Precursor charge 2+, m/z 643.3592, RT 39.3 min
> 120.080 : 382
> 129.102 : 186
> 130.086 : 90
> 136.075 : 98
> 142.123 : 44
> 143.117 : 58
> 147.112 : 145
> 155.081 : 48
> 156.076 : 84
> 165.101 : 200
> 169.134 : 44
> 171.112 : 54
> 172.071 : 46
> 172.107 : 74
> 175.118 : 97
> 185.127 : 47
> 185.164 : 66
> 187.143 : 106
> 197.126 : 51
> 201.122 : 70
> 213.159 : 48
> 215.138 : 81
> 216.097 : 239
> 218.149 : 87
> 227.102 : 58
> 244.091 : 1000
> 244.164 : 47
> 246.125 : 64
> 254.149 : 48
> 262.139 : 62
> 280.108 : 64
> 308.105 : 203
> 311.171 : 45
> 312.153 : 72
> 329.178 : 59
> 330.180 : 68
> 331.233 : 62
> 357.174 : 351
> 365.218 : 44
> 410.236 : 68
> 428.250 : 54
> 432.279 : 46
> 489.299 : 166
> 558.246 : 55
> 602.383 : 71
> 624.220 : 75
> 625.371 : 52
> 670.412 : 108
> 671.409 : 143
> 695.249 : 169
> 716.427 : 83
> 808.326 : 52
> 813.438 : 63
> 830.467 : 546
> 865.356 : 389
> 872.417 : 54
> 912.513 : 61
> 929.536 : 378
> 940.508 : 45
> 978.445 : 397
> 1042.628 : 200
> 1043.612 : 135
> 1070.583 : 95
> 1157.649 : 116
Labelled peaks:
147.112 y1 +K
218.149 y2 +A
331.233 y3 +I
432.279 y4 +T
489.299 y5 +G
602.383 y6 +L
716.427 y7 +N
830.467 y8 +N
929.536 y9 +V
1042.628 y10 +L
1157.649 y11 +D
244.091 b2 +(cam)-AD
357.174 b3 +L
129.102 y1-H2O
130.086 y1-NH3
201.122 y2-NH3
813.438 y8-NH3
912.513 y9-NH3
216.097 a2
329.178 a3
143.117 internal LG-CO
171.112 internal LG
185.127 internal IA
185.164 internal LV-CO
187.143 internal TI-CO
197.126 internal TI-H2O
213.159 internal LV
215.138 internal TI
Peptide: (cam)-ADLVNNLGTIAK [60%] / AD(cam)LVNNLGTIAK [25%]
Localization is not certain.
Taxon: Caenorhabditis elegans; Neutral mass: 1284.704 Da

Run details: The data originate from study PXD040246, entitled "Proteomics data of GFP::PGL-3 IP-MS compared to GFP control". The origin of the sample is Caenorhabditis elegans. Sample conditions: material: embryos; treatment: heat stress (26 °C); extract: GFP-Trap immunoprecipitation. Digestion enzyme: trypsin. The measurements used Orbitrap Exploris 480 as the mass spectrometer and HCD for fragmentation.